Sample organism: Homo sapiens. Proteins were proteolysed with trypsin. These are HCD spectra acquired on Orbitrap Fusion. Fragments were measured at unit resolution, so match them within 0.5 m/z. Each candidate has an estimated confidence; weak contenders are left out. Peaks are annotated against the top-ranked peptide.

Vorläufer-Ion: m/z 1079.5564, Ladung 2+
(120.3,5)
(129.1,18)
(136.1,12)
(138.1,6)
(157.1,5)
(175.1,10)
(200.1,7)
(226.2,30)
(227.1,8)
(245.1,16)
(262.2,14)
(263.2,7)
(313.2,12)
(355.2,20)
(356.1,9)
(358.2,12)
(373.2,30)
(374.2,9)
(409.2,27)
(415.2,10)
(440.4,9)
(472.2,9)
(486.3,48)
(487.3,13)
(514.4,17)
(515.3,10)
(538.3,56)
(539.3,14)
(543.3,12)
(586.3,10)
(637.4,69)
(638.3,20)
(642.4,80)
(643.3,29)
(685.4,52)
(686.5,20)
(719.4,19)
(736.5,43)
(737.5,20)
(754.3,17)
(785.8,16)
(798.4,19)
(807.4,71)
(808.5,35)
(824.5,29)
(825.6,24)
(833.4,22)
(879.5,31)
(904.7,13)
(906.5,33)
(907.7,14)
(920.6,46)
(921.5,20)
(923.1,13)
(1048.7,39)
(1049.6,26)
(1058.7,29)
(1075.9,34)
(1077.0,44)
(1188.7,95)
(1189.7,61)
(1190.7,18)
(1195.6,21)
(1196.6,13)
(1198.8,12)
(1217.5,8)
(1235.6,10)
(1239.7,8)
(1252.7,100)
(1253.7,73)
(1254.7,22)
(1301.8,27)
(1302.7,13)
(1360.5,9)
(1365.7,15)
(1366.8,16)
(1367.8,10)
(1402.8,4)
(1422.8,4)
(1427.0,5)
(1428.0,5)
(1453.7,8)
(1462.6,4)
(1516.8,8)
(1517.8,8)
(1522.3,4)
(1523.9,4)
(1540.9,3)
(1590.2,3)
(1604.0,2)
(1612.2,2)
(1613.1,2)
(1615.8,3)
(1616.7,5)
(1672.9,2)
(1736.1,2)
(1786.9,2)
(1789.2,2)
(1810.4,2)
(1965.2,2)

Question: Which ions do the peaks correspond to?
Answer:
120.3 → immonium F
157.1 → y1-H2O
175.1 → y1
226.2 → b2
245.1 → y2-NH3
262.2 → y2
355.2 → b3-H2O
373.2 → b3
374.2 → b3 isotope
409.2 → y3
486.3 → b4
487.3 → b4 isotope
538.3 → y4
539.3 → y4 isotope
543.3 → b5
637.4 → y5
638.3 → y5 isotope
642.4 → b6
643.3 → b6 isotope
719.4 → y6-NH3
736.5 → y6
737.5 → y6 isotope
807.4 → y7
808.5 → y7 isotope
906.5 → b8
907.7 → b8 isotope
920.6 → y8
921.5 → y8 isotope
1048.7 → y9
1049.6 → y9 isotope
1195.6 → y10
1196.6 → y10 isotope
1235.6 → y11-NH3
1252.7 → y11
1253.7 → y11 isotope
1365.7 → y12
1366.8 → y12 isotope
1422.8 → b13
1516.8 → y13
1517.8 → y13 isotope
1615.8 → y14
1672.9 → y15

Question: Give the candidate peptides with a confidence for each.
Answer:
1) KPFLGVC(+47.98)LGM(+15.99)QLAVVEFSR, fairly confident